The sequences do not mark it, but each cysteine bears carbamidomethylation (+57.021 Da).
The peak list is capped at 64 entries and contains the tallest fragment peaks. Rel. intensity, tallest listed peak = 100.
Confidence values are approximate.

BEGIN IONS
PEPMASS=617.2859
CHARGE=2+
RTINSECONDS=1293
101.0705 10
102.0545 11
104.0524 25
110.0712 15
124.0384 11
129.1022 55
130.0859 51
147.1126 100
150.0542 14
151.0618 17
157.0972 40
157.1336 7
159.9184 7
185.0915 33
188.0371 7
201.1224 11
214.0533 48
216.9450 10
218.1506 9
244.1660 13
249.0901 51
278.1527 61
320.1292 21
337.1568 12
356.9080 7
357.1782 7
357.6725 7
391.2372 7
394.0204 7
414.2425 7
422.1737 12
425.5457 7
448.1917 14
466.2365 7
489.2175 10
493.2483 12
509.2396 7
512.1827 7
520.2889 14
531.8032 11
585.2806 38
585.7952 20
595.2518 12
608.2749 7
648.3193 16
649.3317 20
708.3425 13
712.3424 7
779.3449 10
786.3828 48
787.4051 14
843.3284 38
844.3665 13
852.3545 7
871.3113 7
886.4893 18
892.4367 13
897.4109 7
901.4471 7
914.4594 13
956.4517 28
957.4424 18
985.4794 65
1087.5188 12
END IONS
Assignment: TM(+15.99)AQHEELMK
ID confidence: very high, 99%
Other contenders: -
Modified residues: oxidation on M2; Protein match: Nucleoprotein TPR (TPR, P12270); Residues: 1255-1264; Species: Homo sapiens; Residues whose order the peaks leave open: T1-M2
Interpreted peaks:
y(1)+	147.1126
y(2)+	278.1527
y(3)+	391.2372
y(4)+	520.2889
y(5)+	649.3317
y(6)+	786.3828
y(8)+	985.4794
y(8)++	493.2483
b(2)+	249.0901
b(3)+	320.1292
b(4)+	448.1917
b(7)+	843.3284
b(7)++	422.1737
y(1)-H2O+	129.1022
y(1)-NH3+	130.0859
y(7)-NH3+	897.4109
b(2)-CH4SO+	185.0915
parent-H2O++	608.2749
int(HEEL)	509.2396
imm Q	101.0705
imm E	102.0545
imm M	104.0524
imm H	110.0712

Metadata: Sample species: Homo sapiens. Digest: trypsin. The data were collected using HCD fragmentation.